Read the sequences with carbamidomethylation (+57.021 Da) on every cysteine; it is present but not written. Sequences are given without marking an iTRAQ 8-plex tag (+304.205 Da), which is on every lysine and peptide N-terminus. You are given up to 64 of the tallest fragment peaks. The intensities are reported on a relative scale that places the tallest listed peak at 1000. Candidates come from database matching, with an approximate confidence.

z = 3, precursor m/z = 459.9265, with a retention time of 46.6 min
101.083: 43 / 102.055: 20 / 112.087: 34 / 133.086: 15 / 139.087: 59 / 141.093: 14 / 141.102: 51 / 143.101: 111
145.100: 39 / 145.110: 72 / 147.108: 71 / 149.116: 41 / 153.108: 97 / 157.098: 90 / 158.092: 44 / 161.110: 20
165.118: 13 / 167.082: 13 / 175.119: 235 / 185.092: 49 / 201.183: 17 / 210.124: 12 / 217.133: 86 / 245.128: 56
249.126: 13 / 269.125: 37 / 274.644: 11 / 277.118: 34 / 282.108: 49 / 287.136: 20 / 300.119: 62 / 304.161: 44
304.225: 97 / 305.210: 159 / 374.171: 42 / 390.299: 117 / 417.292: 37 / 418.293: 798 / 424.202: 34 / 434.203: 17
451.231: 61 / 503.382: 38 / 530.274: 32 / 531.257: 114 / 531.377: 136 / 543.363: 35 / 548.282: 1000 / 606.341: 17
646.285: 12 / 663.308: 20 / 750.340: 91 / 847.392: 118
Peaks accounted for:
175.119  y1 +R
304.161  y2 +E
451.231  y3 +F
548.282  y4 +P
274.644  y4^2
663.308  y5 +D
750.340  y6 +S
847.392  y7 +P
424.202  y7^2
418.293  b1 +L
531.377  b2 +L
158.092  y1-17
287.136  y2-17
434.203  y3-17
530.274  y4-18
531.257  y4-17
646.285  y5-17
390.299  a1
503.382  a2
157.098  internal PS-28
167.082  internal PS-18
185.092  internal PS
217.133  internal PF-28
245.128  internal PF
277.118  internal FE
282.108  internal PSD-18
300.119  internal PSD
374.171  internal PFE
102.055  E immonium
112.087  R-17 immonium
305.210  tag ion
Suggested sequence: LLPSDPFER
ID confidence: near certain
Molecular formula: C56[13C]7H100N15[15N]O18
Theoretical neutral mass: 1376.7607 Da
Explained intensity: 80%
Cleavages seen: 8 of 8
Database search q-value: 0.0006
Order taken from the database: none

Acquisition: Digestion enzyme: trypsin. Acquisition instrument: Q Exactive.